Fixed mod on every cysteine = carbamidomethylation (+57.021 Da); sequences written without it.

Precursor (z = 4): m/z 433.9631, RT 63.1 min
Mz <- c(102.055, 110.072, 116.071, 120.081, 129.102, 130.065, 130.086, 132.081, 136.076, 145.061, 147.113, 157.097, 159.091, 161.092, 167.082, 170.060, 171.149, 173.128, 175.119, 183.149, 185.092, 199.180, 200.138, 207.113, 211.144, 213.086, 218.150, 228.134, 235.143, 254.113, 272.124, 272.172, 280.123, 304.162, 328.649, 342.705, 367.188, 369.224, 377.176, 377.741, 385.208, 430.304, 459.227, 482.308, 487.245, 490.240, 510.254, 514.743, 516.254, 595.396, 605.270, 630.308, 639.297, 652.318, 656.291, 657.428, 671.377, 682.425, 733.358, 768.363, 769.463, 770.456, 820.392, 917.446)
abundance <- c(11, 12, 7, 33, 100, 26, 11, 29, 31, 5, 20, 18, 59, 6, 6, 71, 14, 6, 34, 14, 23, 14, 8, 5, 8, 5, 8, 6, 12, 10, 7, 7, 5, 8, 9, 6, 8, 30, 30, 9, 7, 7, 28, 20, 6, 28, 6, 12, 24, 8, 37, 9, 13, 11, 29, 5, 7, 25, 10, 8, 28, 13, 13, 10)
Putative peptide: WSGVKEEPSKDWER
Assignment confidence: high
Runners-up: none found
Molecular formula: C77H113N21O25
Monoisotopic mass: 1731.8216 Da
Precursor mass error: +0.9 ppm
Share of listed intensity explained: 27%
Bond coverage: 10 of 13
Annotation:
| m/z | ion |
|---|---|
| 175.119 | y1 |
| 304.162 | y2 |
| 490.240 | y3 |
| 605.270 | y4 |
| 733.358 | y5 |
| 367.188 | y5^2 |
| 820.392 | y6 |
| 917.446 | y7 |
| 459.227 | y7^2 |
| 652.318 | y10^2 |
| 487.245 | y12^3 |
| 516.254 | y13^3 |
| 514.743 | y8-H2O^2 |
| 102.055 | immonium E |
| 159.091 | immonium W |

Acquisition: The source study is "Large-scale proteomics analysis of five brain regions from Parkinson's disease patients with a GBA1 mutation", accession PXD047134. Sample origin: Homo sapiens. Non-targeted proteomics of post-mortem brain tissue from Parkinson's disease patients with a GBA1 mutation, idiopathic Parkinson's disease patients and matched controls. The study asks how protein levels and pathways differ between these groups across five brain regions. Experimental condition: material: brain tissue; clinical group: idiopathic Parkinson's disease. The protease here was trypsin. How were the spectra acquired? On Q Exactive HF, using HCD.